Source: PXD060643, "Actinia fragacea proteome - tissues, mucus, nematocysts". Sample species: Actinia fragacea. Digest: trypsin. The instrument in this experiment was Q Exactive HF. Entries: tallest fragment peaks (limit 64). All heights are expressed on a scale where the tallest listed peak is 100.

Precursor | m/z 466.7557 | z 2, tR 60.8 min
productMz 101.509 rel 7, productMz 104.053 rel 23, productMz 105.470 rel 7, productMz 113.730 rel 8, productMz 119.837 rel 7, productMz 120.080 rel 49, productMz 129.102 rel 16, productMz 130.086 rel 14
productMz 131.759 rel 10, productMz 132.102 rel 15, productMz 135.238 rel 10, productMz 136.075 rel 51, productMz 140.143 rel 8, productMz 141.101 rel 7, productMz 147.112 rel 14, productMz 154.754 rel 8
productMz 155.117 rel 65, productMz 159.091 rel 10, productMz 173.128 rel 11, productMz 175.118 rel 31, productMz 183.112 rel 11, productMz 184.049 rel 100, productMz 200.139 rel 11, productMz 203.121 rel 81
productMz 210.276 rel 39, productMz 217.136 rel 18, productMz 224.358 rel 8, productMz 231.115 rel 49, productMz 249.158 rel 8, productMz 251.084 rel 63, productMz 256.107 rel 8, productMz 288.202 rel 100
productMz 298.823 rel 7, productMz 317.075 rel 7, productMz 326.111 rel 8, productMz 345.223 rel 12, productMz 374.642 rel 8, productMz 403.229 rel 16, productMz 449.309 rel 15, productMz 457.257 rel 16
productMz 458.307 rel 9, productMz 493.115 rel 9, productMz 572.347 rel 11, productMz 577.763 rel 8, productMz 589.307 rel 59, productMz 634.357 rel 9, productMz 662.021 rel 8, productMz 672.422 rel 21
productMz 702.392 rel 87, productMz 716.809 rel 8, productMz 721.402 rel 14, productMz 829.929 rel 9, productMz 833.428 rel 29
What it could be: {"VMIWDLR": "secure"}
Chemical formula: C43H69N11O10S
Calculated mass: 931.4950 Da
Error: +2.0 ppm
Matched intensity: 39%
Bond coverage: 6 of 6
Fragment ions:
288.20,y2
702.39,y5
203.12,a2
589.31,y4
231.12,b2
175.12,y1
833.43,y6
104.05,immonium M
403.23,y3
159.09,immonium W